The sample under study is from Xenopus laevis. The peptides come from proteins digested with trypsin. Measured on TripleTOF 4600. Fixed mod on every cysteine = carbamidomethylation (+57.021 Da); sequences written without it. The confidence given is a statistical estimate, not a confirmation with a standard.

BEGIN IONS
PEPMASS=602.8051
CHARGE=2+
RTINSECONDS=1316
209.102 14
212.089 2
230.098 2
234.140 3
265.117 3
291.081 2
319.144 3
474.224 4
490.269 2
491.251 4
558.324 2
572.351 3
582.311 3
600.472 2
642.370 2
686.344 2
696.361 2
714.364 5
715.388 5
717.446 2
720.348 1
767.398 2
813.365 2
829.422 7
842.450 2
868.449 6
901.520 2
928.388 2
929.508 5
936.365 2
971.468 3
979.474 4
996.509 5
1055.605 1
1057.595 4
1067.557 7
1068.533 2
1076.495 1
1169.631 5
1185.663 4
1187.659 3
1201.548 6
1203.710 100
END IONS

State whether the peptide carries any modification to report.
No, none to report.

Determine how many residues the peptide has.
It contains 10 residues.

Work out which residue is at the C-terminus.
K = lysine.

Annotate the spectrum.
y4 491.251, y6 +YI 767.398, y7 +T 868.449, y8 +Q 996.509, y9 +A 1067.557, b6 714.364, b8 +QE 971.468, y4-NH3 474.224, y8-NH3 979.474

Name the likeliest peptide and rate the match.
HAQTYIQESK [near certain]

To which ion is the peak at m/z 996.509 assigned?
The ion observed at m/z 996.509 is y8. It represents the last 8 residues (QTYIQESK), charge 1+.